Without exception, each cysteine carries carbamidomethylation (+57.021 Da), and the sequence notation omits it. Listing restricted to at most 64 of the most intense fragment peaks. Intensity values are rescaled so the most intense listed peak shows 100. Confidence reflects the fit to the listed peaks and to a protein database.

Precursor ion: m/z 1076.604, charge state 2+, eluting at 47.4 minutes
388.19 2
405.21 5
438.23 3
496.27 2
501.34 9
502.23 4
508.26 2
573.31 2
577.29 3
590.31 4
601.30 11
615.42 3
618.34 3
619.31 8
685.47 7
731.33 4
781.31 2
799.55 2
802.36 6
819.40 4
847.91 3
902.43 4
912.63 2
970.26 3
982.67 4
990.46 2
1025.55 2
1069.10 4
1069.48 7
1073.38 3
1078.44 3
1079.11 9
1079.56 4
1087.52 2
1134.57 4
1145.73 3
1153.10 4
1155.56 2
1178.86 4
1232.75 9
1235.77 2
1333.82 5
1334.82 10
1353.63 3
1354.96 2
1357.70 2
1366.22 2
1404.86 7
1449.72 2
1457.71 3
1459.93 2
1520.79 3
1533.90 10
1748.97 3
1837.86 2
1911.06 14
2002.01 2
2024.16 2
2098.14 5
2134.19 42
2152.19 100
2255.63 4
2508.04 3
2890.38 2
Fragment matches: y(4) at 501.34, y(6) +AL at 685.47, y(9) +ALL at 982.67, y(10) +Y at 1145.73, y(11) +S at 1232.75, y(12) +T at 1333.82, y(13) +A at 1404.86, y(14) +E at 1533.90, y(17) +YN(deam)V at 1911.06, y(18) +L at 2024.16, b(3) +QLY at 405.21, b(5) +N(deam)V at 619.31, b(7) +EA at 819.40, b(3)-NH3 at 388.19, b(4)-H2O at 502.23, b(5)-H2O at 601.30, b(6)-NH3 at 731.33, b(7)-NH3 at 802.36, b(8)-H2O at 902.43, b(9)-NH3 at 990.46, b(13)-H2O at 1449.72, b(14)-H2O at 1520.79, p at 2152.19
Candidate: QLYN(deam)VEATSYALLALLQLK
Posterior probability: 0.95
Could also be: nothing close
Modified residues: deamidation on N4
Elemental formula: C100H162N22O30
Monoisotopic mass: 2151.1827 Da
Matched intensity: 57%
Backbone bonds with an ion: 11 of 18
Protein match: Complement C3 (C3, P01024)
Position in protein: 1226-1244
Taxon: Homo sapiens
Precursor neutral mass: 2151.193 Da
Residues whose order the peaks leave open: N4-V5, A11-L13, A14-L15, L16-K19

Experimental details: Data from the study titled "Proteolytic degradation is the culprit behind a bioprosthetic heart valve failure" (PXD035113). The biological source of the sample is Homo sapiens. Digestion enzyme: trypsin. Acquisition was done on maXis.